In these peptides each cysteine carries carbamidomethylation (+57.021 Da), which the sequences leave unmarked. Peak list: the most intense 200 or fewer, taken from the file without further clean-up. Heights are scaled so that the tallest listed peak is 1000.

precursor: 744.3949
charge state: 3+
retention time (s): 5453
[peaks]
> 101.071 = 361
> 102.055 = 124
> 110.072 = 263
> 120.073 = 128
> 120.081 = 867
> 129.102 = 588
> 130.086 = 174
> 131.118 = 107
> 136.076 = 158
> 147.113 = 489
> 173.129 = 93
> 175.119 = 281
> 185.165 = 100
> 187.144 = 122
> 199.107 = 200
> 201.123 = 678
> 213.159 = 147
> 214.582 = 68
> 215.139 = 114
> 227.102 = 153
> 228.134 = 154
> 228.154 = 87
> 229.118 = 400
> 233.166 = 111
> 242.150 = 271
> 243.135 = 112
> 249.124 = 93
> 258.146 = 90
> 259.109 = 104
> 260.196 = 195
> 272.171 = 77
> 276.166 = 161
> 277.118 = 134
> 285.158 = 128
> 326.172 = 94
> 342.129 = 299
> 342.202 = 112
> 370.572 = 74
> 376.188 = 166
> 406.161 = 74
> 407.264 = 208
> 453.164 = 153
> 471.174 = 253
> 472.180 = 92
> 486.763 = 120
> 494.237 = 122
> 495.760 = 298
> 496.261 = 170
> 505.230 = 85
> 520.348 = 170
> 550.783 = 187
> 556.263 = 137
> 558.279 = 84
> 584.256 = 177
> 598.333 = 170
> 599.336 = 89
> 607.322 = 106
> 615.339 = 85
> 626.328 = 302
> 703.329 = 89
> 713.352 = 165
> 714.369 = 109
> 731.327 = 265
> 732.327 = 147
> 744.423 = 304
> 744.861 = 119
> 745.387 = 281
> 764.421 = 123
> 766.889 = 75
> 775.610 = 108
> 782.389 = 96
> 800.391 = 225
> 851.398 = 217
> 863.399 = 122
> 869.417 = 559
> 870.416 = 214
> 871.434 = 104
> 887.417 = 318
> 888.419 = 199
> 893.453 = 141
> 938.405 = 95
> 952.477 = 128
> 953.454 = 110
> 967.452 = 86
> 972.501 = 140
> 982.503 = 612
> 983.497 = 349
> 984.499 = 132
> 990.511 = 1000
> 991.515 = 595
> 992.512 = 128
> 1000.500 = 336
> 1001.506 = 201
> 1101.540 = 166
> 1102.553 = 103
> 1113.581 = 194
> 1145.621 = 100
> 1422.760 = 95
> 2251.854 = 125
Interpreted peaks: 147.113 [y1 +K] | 260.196 [y2 +L] | 407.264 [y3 +F] | 520.348 [y4 +L] | 764.421 [y6 +DE] | 893.453 [y7 +E] | 990.511 [y8 +P] | 495.760 [y8 2+] | 229.118 [b2 +DI] | 376.188 [b3 +F] | 626.328 [b5 +LH] | 713.352 [b6 +S] | 800.391 [b7 +S] | 887.417 [b8 +S] | 1000.500 [b9 +L] | 1113.581 [b10 +L] | 129.102 [y1-H2O] | 130.086 [y1-NH3] | 972.501 [y8-H2O] | 486.763 [y8-H2O 2+] | 1101.540 [y9-NH3] | 550.783 [y9-H2O 2+] | 607.322 [y10-H2O 2+] | 782.389 [b7-H2O] | 869.417 [b8-H2O] | 982.503 [b9-H2O] | 201.123 [a2] | 598.333 [a5] | 199.107 [internal PE-CO] | 215.139 [internal EL-CO] | 227.102 [internal PE] | 242.150 [internal LQ] | 243.135 [internal EL] | 342.129 [internal PED] | 471.174 [internal PEDE] | 505.230 [internal DELF] | 584.256 [internal PEDEL] | 731.327 [internal PEDELF] | 101.071 [imm Q] | 102.055 [imm E] | 110.072 [imm H] | 120.081 [imm F] | 472.180 [internal PEDE M+1] | 496.261 [y8 2+ M+1] | 599.336 [a5 M+1] | 732.327 [internal PEDELF M+1] | 870.416 [b8-H2O M+1] | 888.419 [b8 M+1] | 991.515 [y8 M+1] | 992.512 [y8 M+2] | 1001.506 [b9 M+1] | 1102.553 [y9-NH3 M+1]
Candidate peptides:
- DIFLHSSSLLQPEDELFLK (confidence 99%)
Chemical formula: C103H159N23O32 | Precursor mass error: +4.8 ppm | Explained intensity: 70% | Backbone bonds with an ion: 15 of 18 | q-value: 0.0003 | Protein match: Protein-lysine N-methyltransferase SMYD4 (SMYD4, Q8IYR2) | Residues: 35-53 | Taxon: Homo sapiens | Measured neutral mass: 2230.163 Da | Order not fixed by the main ion series: D1-I2, L4-H5, D14-E15

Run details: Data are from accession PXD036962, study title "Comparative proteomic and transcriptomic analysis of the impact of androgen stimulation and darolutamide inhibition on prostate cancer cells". Sample species: Homo sapiens. Conditions of this sample: strain: VCaP; material: prostate cancer cell line. Proteins were digested with trypsin. Fragment spectra were generated by HCD and measured on Q Exactive Plus.